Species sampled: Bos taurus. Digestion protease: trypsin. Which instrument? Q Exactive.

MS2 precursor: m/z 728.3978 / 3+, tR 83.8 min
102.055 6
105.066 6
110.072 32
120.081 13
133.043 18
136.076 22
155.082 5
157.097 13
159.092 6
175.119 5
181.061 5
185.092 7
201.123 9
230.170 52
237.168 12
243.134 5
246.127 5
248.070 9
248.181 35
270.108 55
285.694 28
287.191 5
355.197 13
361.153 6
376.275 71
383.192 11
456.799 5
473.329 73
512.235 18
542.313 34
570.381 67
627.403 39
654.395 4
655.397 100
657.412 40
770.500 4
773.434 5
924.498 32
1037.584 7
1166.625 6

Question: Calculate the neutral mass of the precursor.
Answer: 2182.172 Da, calculated as (m/z − 1.00728) × 3.

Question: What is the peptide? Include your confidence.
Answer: [+229.1629]-GPTGIPGDIESC[+57.0215]LSPPK[+229.1629] 0.99

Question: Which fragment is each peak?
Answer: imm(E) = 102.055; imm(C(cam)) = 133.043; internal-PG = 155.082; internal-SP-CO = 157.097; internal-SP = 185.092; internal-LS = 201.123; cleaved tag = 230.170; y2++ = 237.168; internal-IE = 243.134; internal-SC[+57.0215] = 248.070; internal-PGD = 270.108; y3++ = 285.694; b1+ = 287.191; internal-SC[+57.0215]L = 361.153; y1+ = 376.275; internal-IPGD = 383.192; y2+ = 473.329; internal-PGDIE = 512.235; b4+ = 542.313; y3+ = 570.381; a5+ = 627.403; b5+ = 655.397; y4+ = 657.412; y5+ = 770.500; b8+ = 924.498; b9+ = 1037.584; b10+ = 1166.625

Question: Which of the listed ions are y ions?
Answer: y1, y2, y3, y4 and y5.

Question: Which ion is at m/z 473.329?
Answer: At m/z 473.329 the ion is y2+, which denotes the last 2 residues (PK), charge 1+.

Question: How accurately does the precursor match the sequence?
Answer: m/z calculated: 728.3976. Resulting error: +0.3 ppm.